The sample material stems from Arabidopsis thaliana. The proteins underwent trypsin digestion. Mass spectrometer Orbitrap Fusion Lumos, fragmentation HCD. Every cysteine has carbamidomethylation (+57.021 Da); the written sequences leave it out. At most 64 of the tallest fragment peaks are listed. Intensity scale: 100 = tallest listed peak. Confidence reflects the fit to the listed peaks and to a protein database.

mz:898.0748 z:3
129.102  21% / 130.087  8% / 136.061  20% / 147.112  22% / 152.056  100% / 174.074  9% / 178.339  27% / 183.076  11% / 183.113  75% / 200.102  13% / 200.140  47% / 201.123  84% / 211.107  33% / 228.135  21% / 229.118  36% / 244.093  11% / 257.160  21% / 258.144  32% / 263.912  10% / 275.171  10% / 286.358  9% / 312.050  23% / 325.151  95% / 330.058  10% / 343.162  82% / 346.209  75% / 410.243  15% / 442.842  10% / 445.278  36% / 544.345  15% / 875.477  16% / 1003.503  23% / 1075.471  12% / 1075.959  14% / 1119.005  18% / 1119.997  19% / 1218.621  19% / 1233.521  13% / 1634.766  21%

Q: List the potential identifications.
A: EVNISGSQNEGEDDSKETNDVVAQK
How sure: 0.99

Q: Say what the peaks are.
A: 147.112: y1, 275.171: y2, 346.209: y3, 445.278: y4, 544.345: y5, 1003.503: y9, 1218.621: y11, 1634.766: y15, 1075.471: y20++, 1119.005: y21++, 229.118: b2, 343.162: b3, 129.102: y1-H2O, 130.087: y1-NH3, 257.160: y2-H2O, 258.144: y2-NH3, 211.107: b2-H2O, 325.151: b3-H2O, 201.123: a2, 200.102: internal AQ, 200.140: internal NI-CO, 228.135: internal NI, 244.093: internal NE

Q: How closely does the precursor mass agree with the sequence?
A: Using the theoretical m/z of 898.0775, one obtains an error of -3.0 ppm.

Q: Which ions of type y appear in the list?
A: y1, y2, y3, y4, y5, y9, y11, y15, y20 and y21.

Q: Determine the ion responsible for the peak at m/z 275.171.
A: That peak, m/z 275.171, is y2: the last 2 residues (QK), charge 1+.